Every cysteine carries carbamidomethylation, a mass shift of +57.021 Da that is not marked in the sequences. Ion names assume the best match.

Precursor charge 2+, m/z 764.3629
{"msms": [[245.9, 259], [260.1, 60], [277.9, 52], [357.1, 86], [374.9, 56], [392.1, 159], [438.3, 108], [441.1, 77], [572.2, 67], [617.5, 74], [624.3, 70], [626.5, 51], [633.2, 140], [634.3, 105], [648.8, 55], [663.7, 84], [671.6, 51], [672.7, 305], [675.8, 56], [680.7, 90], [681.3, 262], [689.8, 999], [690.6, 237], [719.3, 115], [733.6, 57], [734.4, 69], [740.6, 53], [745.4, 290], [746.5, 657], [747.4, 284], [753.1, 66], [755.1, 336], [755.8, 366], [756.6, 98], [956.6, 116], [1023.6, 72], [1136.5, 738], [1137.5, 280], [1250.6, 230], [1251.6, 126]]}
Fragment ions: 392.1 y3+ | 633.2 y5+ | 672.7 y12++ | 572.2 b6+ | 1023.6 b10+ | 1136.5 b11+ | 1250.6 b12+ | 689.8 b13++ | 260.1 y2-H2O+ | 753.1 y6-NH3+ | 441.1 y7-H2O++ | 755.1 prec-H2O++ | 1251.6 b12+ iso1
Rank 1: AITSAQGEHQINQM
Match probability: 99%
Modifications: none | Molecular formula: C62H102N20O23S | Monoisotopic mass: 1526.7147 Da | Protein's organism: Mus musculus | Observed mass: 1526.711 Da | Peptide ends: one end was not made by the enzyme | Residues whose order the peaks leave open: A1-I2, T3-Q6, G7-H9

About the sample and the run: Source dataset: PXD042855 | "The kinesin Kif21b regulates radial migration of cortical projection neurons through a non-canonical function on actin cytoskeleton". Derived from Mus musculus. The sample: material: brain cortex; time: embryonic day 18. For digestion, trypsin was used. The spectra come from Orbitrap Exploris 480, and fragmentation was by CID. Expect fragment mass errors of up to 0.5 m/z.